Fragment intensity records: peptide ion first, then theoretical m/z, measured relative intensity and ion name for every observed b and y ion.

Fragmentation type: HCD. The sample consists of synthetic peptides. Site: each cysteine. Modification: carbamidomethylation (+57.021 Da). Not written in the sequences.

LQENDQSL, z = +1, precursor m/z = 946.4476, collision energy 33
```
mz:132.1019 ab:70 [y1];
mz:219.1339 ab:20 [y2];
mz:242.1499 ab:999 [b2];
mz:347.1925 ab:90 [y3];
mz:371.1925 ab:360 [b3];
mz:485.2354 ab:130 [b4];
mz:600.2624 ab:430 [b5];
mz:705.3050 ab:50 [y6];
mz:728.3210 ab:80 [b6];
mz:815.3530 ab:120 [b7]
```

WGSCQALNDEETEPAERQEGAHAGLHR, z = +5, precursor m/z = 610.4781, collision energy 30
```
mz:175.1190 ab:110 [y1];
mz:244.1080 ab:30 [b2];
mz:312.1779 ab:10 [y2];
mz:331.1401 ab:20 [b3];
mz:345.6934 ab:100 [y6^2];
mz:409.7226 ab:80 [y8^2];
mz:482.2834 ab:130 [y4];
mz:491.1707 ab:60 [b4];
mz:510.2624 ab:559 [y14^3];
mz:553.3205 ab:160 [y5];
mz:586.9592 ab:270 [y16^3];
mz:616.3238 ab:70 [y11^2];
mz:619.2293 ab:200 [b5];
mz:629.9734 ab:320 [y17^3];
mz:672.9876 ab:100 [y18^3];
mz:680.8451 ab:30 [y12^2];
mz:690.2664 ab:380 [b6];
mz:690.3794 ab:30 [y6];
mz:711.3299 ab:190 [y19^3];
mz:716.3636 ab:50 [y13^2];
mz:749.3442 ab:150 [y20^3];
mz:764.8900 ab:999 [y14^2];
mz:787.0389 ab:20 [y21^3];
mz:803.3505 ab:110 [b7];
mz:818.4380 ab:40 [y8];
mz:829.4113 ab:170 [y15^2];
mz:879.9351 ab:270 [y16^2];
mz:944.4564 ab:120 [y17^2];
mz:1008.9777 ab:60 [y18^2];
mz:1032.4204 ab:30 [b9];
mz:1066.4912 ab:20 [y19^2]
```

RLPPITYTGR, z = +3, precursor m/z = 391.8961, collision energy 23
```
mz:175.1190 ab:60 [y1];
mz:184.1263 ab:220 [b3^2];
mz:232.1404 ab:70 [y2];
mz:232.6526 ab:220 [b4^2];
mz:248.6293 ab:50 [y4^2];
mz:270.1924 ab:470 [b2];
mz:289.1947 ab:10 [b5^2];
mz:299.1532 ab:80 [y5^2];
mz:333.1881 ab:310 [y3];
mz:339.7185 ab:60 [b6^2];
mz:367.2452 ab:360 [b3];
mz:464.2980 ab:30 [b4];
mz:496.2514 ab:480 [y4];
mz:577.3820 ab:440 [b5];
mz:597.2991 ab:999 [y5];
mz:678.4297 ab:110 [b6];
mz:710.3832 ab:60 [y6];
mz:807.4359 ab:10 [y7]
```

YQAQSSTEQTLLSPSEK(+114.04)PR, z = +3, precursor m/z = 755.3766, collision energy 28
```
mz:272.1717 ab:70 [y2];
mz:292.1292 ab:370 [b2];
mz:363.1663 ab:110 [b3];
mz:414.2221 ab:340 [y6^2];
mz:457.7382 ab:160 [y7^2];
mz:491.2249 ab:70 [b4];
mz:514.3096 ab:60 [y3];
mz:578.2569 ab:50 [b5];
mz:643.3522 ab:40 [y4];
mz:665.2889 ab:20 [b6];
mz:730.3842 ab:100 [y5];
mz:766.3366 ab:20 [b7];
mz:827.4370 ab:999 [y6];
mz:843.9365 ab:10 [y14^2];
mz:887.4525 ab:40 [y15^2];
mz:895.3792 ab:40 [b8];
mz:914.4690 ab:889 [y7];
mz:951.4818 ab:30 [y16^2];
mz:987.0004 ab:110 [y17^2];
mz:1023.4378 ab:50 [b9];
mz:1027.5531 ab:460 [y8];
mz:1124.4855 ab:100 [b10];
mz:1140.6372 ab:90 [y9];
mz:1237.5696 ab:40 [b11];
mz:1241.6848 ab:60 [y10];
mz:1369.7434 ab:20 [y11]
```

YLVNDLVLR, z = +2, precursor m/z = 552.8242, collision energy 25
```
mz:175.1190 ab:70 [y1];
mz:277.1547 ab:999 [b2];
mz:288.2030 ab:90 [y2];
mz:376.2231 ab:110 [b3];
mz:387.2714 ab:100 [y3];
mz:414.7505 ab:100 [y7^2];
mz:471.2926 ab:60 [y8^2];
mz:490.2660 ab:20 [b4];
mz:500.3555 ab:100 [y4];
mz:605.2930 ab:20 [b5];
mz:615.3824 ab:120 [y5];
mz:729.4254 ab:549 [y6];
mz:828.4938 ab:999 [y7];
mz:941.5778 ab:80 [y8]
```

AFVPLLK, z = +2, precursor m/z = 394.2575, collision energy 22
```
mz:147.1128 ab:30 [y1];
mz:219.1128 ab:729 [b2];
mz:235.6705 ab:20 [y4^2];
mz:260.1969 ab:70 [y2];
mz:285.2047 ab:50 [y5^2];
mz:318.1812 ab:110 [b3];
mz:358.7389 ab:40 [y6^2];
mz:373.2809 ab:30 [y3];
mz:470.3337 ab:879 [y4];
mz:569.4021 ab:999 [y5];
mz:716.4705 ab:150 [y6]
```

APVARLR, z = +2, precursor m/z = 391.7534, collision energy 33
```
mz:169.0972 ab:220 [b2];
mz:175.1190 ab:390 [y1];
mz:258.1743 ab:20 [y4^2];
mz:268.1656 ab:50 [b3];
mz:288.2030 ab:100 [y2];
mz:307.7085 ab:40 [y5^2];
mz:339.2027 ab:30 [b4];
mz:356.2348 ab:999 [y6^2];
mz:444.3041 ab:30 [y3];
mz:495.3038 ab:130 [b5];
mz:515.3412 ab:120 [y4];
mz:608.3879 ab:40 [b6];
mz:614.4097 ab:170 [y5];
mz:711.4624 ab:100 [y6]
```

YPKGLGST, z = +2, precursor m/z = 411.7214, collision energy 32
```
mz:120.0655 ab:979 [y1];
mz:207.0975 ab:160 [y2];
mz:261.1234 ab:60 [b2];
mz:330.1898 ab:290 [y7^2];
mz:389.2183 ab:60 [b3];
mz:434.2245 ab:60 [y5];
mz:446.2398 ab:80 [b4];
mz:559.3239 ab:80 [b5];
mz:562.3195 ab:350 [y6];
mz:616.3453 ab:300 [b6];
mz:659.3723 ab:999 [y7];
mz:703.3774 ab:230 [b7]
```

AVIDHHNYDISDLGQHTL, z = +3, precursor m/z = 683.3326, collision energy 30
```
mz:132.1019 ab:260 [y1];
mz:171.1128 ab:330 [b2];
mz:233.1496 ab:90 [y2];
mz:334.6899 ab:30 [y6^2];
mz:370.2085 ab:300 [y3];
mz:394.1959 ab:180 [b7^2];
mz:399.2238 ab:30 [b4];
mz:475.7276 ab:140 [b8^2];
mz:498.2671 ab:30 [y4];
mz:533.2410 ab:999 [b9^2];
mz:536.2827 ab:30 [b5];
mz:555.2885 ab:260 [y5];
mz:589.7831 ab:90 [b10^2];
mz:668.3726 ab:170 [y6];
mz:673.3416 ab:120 [b6];
mz:690.8126 ab:270 [b12^2];
mz:756.8575 ab:30 [y13^2];
mz:775.8654 ab:60 [b14^2];
mz:783.3995 ab:170 [y7];
mz:787.3846 ab:80 [b7];
mz:825.3870 ab:70 [y14^2];
mz:839.8947 ab:40 [b15^2];
mz:870.4316 ab:350 [y8];
mz:882.9005 ab:60 [y15^2];
mz:939.4424 ab:110 [y16^2];
mz:950.4479 ab:50 [b8];
mz:983.5156 ab:70 [y9];
mz:1065.4749 ab:180 [b9];
mz:1098.5426 ab:70 [y10];
mz:1261.6060 ab:30 [y11];
mz:1380.6179 ab:30 [b12]
```

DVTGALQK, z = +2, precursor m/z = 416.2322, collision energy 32
```
mz:147.1128 ab:143 [y1];
mz:215.1026 ab:285 [b2];
mz:275.1714 ab:214 [y2];
mz:309.1845 ab:24 [y6^2];
mz:388.2554 ab:119 [y3];
mz:516.3140 ab:309 [y5];
mz:617.3617 ab:999 [y6]
```

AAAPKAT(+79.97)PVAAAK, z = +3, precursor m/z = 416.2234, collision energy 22
```
mz:143.0815 ab:250 [b2];
mz:147.1128 ab:60 [y1];
mz:214.1186 ab:70 [b3];
mz:218.1499 ab:20 [y2];
mz:278.6763 ab:30 [y6^2];
mz:289.1870 ab:20 [y3];
mz:346.1624 ab:10 [b7^2];
mz:360.2242 ab:60 [y4];
mz:444.2230 ab:10 [b9^2];
mz:459.2926 ab:10 [y5];
mz:468.7493 ab:50 [y9^2];
mz:517.2757 ab:619 [y10^2];
mz:552.7943 ab:999 [y11^2];
mz:556.3453 ab:120 [y6];
mz:588.3129 ab:420 [y12^2];
mz:808.3964 ab:50 [y8];
mz:887.4387 ab:20 [b9];
mz:936.4914 ab:20 [y9];
mz:958.4758 ab:20 [b10]
```